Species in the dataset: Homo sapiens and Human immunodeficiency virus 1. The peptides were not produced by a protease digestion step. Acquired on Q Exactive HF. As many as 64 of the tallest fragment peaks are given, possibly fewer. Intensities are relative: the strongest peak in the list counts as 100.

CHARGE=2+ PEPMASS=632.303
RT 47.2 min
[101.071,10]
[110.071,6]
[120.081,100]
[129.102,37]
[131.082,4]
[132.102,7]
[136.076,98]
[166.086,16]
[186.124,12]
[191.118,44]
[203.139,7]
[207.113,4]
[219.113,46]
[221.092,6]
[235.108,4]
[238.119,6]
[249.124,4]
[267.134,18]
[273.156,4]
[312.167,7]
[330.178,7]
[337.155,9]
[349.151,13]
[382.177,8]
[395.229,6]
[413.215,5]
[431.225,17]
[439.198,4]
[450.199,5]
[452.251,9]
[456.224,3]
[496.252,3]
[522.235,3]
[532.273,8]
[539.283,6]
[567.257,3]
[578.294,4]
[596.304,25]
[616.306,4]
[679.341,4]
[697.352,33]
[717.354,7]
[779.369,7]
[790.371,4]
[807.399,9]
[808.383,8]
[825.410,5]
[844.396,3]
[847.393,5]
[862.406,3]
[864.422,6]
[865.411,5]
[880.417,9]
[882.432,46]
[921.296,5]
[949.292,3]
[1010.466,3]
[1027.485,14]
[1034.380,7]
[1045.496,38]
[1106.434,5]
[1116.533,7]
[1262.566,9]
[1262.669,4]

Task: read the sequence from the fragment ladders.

The neutral mass is 1262.591 Da for the 2+ precursor at m/z 632.303.

With water plus a proton (19.018) as the starting point, the y ladder from the C-terminus reads:
y1 166.086: +147.068 = F
y2 267.134: +101.048 = T
y3 395.229: +128.095 = K
y4 452.251: +57.022 = G
y5 539.283: +87.032 = S
y6 596.304: +57.021 = G
y7 697.352: +101.048 = T
y8 825.410: +128.058 = Q
y9 882.432: +57.022 = G
y10 1045.496: +163.064 = Y
y11 1116.533: +71.037 = A
Last y ion to MH+: 147.07 = F

We read the b series from the N-terminus, starting from a proton (1.007):
b2 219.113: +218.106 = perhaps A + F (order unknown)
b3 382.177: +163.064 = Y
b4 439.198: +57.021 = G
b5 567.257: +128.059 = Q

This spectrum was matched to FAYGQTGSGKTF, which has a computed mass of 1262.593 Da.

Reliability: very high
Fragment annotation:
101.071: Imm-Q
120.081: Imm-F
136.076: Imm-Y
166.086: y1
186.124: internal-GK
191.118: a2
207.113: internal-AY-CO
219.113: b2
221.092: internal-YG
235.108: internal-AY
249.124: y2-H2O
267.134: y2
273.156: internal-SGK
330.178: internal-GSGK
349.151: internal-YGQ
382.177: b3
395.229: y3
439.198: b4
450.199: internal-YGQT
452.251: y4
539.283: y5
567.257: b5
578.294: y6-H2O
596.304: y6
679.341: y7-H2O
697.352: y7
807.399: y8-H2O
808.383: y8-NH3
825.410: y8
864.422: y9-H2O
865.411: y9-NH3
882.432: y9
1027.485: y10-H2O
1045.496: y10
1116.533: y11